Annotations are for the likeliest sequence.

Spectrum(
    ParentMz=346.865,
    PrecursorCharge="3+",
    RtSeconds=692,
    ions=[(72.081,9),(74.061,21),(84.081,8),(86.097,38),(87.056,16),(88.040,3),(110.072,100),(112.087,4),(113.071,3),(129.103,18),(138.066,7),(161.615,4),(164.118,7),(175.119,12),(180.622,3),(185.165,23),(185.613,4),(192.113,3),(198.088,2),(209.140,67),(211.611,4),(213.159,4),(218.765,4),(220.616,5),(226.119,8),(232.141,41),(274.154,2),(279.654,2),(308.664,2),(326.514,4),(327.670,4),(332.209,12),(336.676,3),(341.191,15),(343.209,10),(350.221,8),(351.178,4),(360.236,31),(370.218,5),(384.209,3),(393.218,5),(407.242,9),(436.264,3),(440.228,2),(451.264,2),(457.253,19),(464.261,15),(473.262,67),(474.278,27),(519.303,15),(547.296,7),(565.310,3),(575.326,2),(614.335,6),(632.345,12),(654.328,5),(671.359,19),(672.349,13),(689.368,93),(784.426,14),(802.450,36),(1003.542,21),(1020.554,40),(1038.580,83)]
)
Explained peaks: 175.119: y(1), 232.141: y(2), 360.236: y(3), 180.622: y(3)^2, 474.278: y(4), 575.326: y(5), 632.345: y(6), 689.368: y(7), 802.450: y(8), 451.264: y(9)^2, 350.221: b(3), 407.242: b(4), 464.261: b(5), 565.310: b(6), 343.209: y(3)-NH3, 457.253: y(4)-NH3, 279.654: y(5)-NH3^2, 614.335: y(6)-H2O, 671.359: y(7)-H2O, 672.349: y(7)-NH3, 336.676: y(7)-NH3^2, 393.218: y(8)-NH3^2, 332.209: b(3)-H2O, 547.296: b(6)-H2O, 274.154: b(6)-H2O^2, 209.140: a(2), 436.264: a(5), 341.191: precursor-NH3^3, 1038.580: precursor, 185.165: internal-VI-CO, 213.159: internal-VI, 72.081: V immonium, 74.061: T immonium, 84.081: K-NH3 immonium, 86.097: L/I immonium, 87.056: N immonium, 110.072: H immonium, 112.087: R-NH3 immonium
Match: HVIGGTNKGR (0.99)
PTMs: none | Calculated mass: 1037.5730 Da | Matched intensity: 75% | Cleavages seen: 9 of 9 | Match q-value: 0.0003 | Protein match: WD repeat-containing protein 89 (WDR89, Q96FK6) | Protein's organism: Homo sapiens | Neutral mass: 1037.573 Da | Order not shown by the fragments: none

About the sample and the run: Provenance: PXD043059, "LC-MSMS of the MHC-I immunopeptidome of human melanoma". The sample is from Homo sapiens. The peptides under study were measured in the absence of a protease digestion step. Acquisition was done on orbitrap.